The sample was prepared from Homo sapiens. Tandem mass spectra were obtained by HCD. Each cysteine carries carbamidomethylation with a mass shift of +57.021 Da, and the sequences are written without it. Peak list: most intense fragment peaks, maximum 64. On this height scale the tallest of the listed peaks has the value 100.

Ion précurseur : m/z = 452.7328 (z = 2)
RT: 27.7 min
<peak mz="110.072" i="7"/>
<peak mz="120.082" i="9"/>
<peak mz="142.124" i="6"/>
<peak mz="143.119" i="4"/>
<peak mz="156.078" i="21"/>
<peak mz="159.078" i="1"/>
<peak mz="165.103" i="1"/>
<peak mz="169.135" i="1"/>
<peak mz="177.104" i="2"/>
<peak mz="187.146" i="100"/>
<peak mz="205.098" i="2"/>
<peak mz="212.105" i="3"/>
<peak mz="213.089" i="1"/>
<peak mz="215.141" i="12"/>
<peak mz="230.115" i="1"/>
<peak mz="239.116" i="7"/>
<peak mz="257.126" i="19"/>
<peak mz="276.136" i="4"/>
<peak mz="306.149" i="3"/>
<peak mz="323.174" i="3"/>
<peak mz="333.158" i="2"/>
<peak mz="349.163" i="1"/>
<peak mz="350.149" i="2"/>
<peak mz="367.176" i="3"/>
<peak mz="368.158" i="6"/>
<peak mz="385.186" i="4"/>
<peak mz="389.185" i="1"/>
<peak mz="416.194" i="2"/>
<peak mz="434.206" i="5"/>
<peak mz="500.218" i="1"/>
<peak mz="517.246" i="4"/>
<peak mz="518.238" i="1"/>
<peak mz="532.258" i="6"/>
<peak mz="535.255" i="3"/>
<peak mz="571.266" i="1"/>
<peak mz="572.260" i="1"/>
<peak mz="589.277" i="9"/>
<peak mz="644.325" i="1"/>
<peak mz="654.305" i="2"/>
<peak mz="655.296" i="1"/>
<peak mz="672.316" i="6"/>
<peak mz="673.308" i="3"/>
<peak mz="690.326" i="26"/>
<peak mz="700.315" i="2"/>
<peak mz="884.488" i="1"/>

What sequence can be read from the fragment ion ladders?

Converting the precursor at m/z 452.7328 (2+) to neutral mass gives 903.451 Da.

y ladder, read from the C-terminal end, beginning with water plus a proton (19.018):
y1 156.078: +137.060 = H
y2 257.126: +101.048 = T
y3 385.186: +128.060 = Q
y4 532.258: +147.072 = F
y5 589.277: +57.019 = G
y6 690.326: +101.049 = T
Interval from the last y ion to the full peptide (MH+): 214.13 = a mass that would fit L/I + T

The steps fix (214.13 Da)TGFQTH, where a mass stands for residues that they leave open.

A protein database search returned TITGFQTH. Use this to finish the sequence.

214.13 Da is TI, whose residues add up to 214.132.
The whole peptide comes to 903.445 Da, against 903.451 measured.

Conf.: 0.99
Peak annotations:
a2	187.146
y6	690.326
y1	156.078
y2	257.126
b2	215.141
F immonium	120.082
y5	589.277
H immonium	110.072
y2-H2O	239.116
y6-H2O	672.316
y3-NH3	368.158
y4	532.258
internal-TGFQ	434.206
y3	385.186
internal-FQ	276.136
y3-H2O	367.176
internal-TGF	306.149
internal-QT-H2O	212.105
internal-GF	205.098
internal-GFQ	333.158
internal-GF-CO	177.104
internal-TG	159.078
y5-H2O	571.266
internal-QT	230.115